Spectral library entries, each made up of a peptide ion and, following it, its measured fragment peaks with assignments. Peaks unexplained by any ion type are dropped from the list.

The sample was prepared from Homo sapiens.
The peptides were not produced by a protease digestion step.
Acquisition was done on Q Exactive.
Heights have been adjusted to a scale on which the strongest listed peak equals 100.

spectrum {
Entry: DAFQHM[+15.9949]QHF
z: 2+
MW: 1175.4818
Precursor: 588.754
* 159.077, 52 (a2)
* 187.071, 38 (b2)
* 303.146, 48 (y2)
* 334.140, 29 (b3)
* 414.174, 25 (y3-NH3)
* 495.718, 23 (y7^2)
* 514.238, 23 (y4-CH4SO)
* 531.234, 22 (y8^2)
* 571.259, 17 (a5)
* 578.241, 49 (y4)
* 599.255, 22 (b5)
* 651.300, 57 (y5-CH4SO)
* 682.297, 15 (b6-CH4SO)
* 715.301, 90 (y5)
* 746.289, 16 (b6)
* 779.359, 13 (y6-CH4SO)
* 810.351, 44 (b7-CH4SO)
* 826.338, 37 (y6-NH3)
* 843.355, 16 (y6)
* 874.347, 20 (b7)
* 926.427, 63 (y7-CH4SO)
* 983.416, 98 (a8)
* 997.460, 29 (y8-CH4SO)
* 1011.398, 35 (b8)
* 1176.480, 100 (prec)
}
Match probability: 0.99

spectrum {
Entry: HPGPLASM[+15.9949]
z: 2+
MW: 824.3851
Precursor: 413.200
* 155.082, 7 (internal-PG)
* 166.053, 100 (y1)
* 183.149, 3 (internal-PL-CO)
* 189.087, 35 (y2-CH4SO)
* 211.144, 2 (internal-PL)
* 235.075, 22 (y2-H2O)
* 235.119, 83 (b2)
* 252.134, 5 (internal-PGP)
* 253.085, 85 (y2)
* 268.165, 7 (internal-GPL)
* 274.129, 21 (b3-H2O)
* 282.181, 4 (internal-PLA)
* 292.140, 7 (b3)
* 306.112, 13 (y3-H2O)
* 324.122, 8 (y3)
* 339.203, 8 (internal-GPLA)
* 365.219, 26 (internal-PGPL)
* 389.194, 3 (b4)
* 404.194, 5 (prec-H2O^2)
* 436.256, 43 (internal-PGPLA)
* 474.284, 10 (a5)
* 484.267, 22 (b5-H2O)
* 502.278, 35 (b5)
* 516.250, 3 (y5-H2O)
* 523.289, 6 (internal-PGPLAS)
* 545.319, 30 (a6)
* 555.305, 57 (b6-H2O)
* 573.315, 71 (b6)
* 632.354, 10 (a7)
* 642.334, 43 (b7-H2O)
* 660.345, 23 (b7)
* 670.324, 11 (y7-H2O)
}
Match probability: 0.99

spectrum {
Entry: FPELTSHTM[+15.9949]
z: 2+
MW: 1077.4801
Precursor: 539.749
* 199.108, 16 (internal-PE-CO)
* 217.133, 20 (a2)
* 227.103, 26 (internal-PE)
* 245.128, 12 (b2)
* 267.101, 13 (y2)
* 326.145, 2 (internal-TSH)
* 340.189, 7 (internal-PEL)
* 374.172, 9 (b3)
* 386.151, 4 (y3-H2O)
* 404.159, 9 (y3)
* 427.195, 3 (y4-CH4SO)
* 439.227, 2 (internal-LTSH)
* 473.180, 3 (y4-H2O)
* 491.192, 10 (y4)
* 574.225, 6 (y5-H2O)
* 592.241, 29 (y5)
* 641.323, 6 (y6-CH4SO)
* 665.326, 6 (internal-PELTSH)
* 687.312, 10 (y6-H2O)
* 705.323, 50 (y6)
* 770.369, 12 (y7-CH4SO)
* 816.353, 26 (y7-H2O)
* 834.366, 51 (y7)
* 867.419, 31 (y8-CH4SO)
* 913.413, 35 (y8-H2O)
* 931.421, 100 (y8)
}
Match probability: 0.99

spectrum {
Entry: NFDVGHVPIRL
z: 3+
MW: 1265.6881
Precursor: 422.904
* 120.081, 16 (imm. F)
* 195.087, 9 (internal-GH)
* 197.129, 2 (internal-VP)
* 209.139, 2 (internal-HV-CO)
* 234.123, 14 (a2)
* 237.134, 2 (internal-HV)
* 245.093, 2 (b2-NH3)
* 262.119, 2 (b2)
* 288.204, 3 (y2)
* 294.155, 12 (internal-VGH)
* 367.247, 2 (internal-PIR)
* 393.225, 2 (internal-VGHV)
* 401.287, 3 (y3)
* 409.183, 7 (internal-DVGH)
* 481.313, 2 (y4-NH3)
* 498.340, 100 (y4)
* 597.408, 29 (y5)
* 734.467, 13 (y6)
* 791.487, 37 (y7)
* 1005.581, 13 (y9)
* 1152.650, 5 (y10)
}
Match probability: 0.99